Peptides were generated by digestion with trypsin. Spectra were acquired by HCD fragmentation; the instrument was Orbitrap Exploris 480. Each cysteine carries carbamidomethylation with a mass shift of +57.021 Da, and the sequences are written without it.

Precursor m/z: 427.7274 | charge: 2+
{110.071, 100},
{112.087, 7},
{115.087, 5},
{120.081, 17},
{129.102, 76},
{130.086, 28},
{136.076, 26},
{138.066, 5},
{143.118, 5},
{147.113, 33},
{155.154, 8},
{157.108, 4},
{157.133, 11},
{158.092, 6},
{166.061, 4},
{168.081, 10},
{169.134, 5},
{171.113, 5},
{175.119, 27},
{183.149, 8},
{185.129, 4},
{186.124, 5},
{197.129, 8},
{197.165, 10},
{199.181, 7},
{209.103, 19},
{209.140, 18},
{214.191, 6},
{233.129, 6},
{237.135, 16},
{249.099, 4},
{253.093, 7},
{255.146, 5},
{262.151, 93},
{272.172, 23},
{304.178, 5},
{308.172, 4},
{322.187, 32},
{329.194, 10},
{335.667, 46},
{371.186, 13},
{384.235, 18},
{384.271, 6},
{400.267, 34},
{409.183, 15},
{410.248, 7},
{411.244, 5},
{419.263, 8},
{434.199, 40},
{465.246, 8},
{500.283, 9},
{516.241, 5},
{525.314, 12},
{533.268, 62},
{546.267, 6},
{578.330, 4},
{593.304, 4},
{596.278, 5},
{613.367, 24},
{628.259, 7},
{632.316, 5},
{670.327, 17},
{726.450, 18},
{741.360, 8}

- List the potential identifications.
  LAHVGDSR
Confidence: 0.99

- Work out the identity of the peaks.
  Imm-H at 110.071; Imm-R-NH3 at 112.087; y1-H2O at 157.108; a2 at 157.133; y1-NH3 at 158.092; y1 at 175.119; b2 at 185.129; AH internal at 209.103; HV-CO internal at 209.140; HV internal at 237.135; y2 at 262.151; b3-H2O at 304.178; AHV internal at 308.172; b3 at 322.187; y6++ at 335.667; y7++ at 371.186; HVGD internal at 409.183; y4 at 434.199; y5-NH3 at 516.241; y5 at 533.268; b6 at 593.304; y6 at 670.327; y7 at 741.360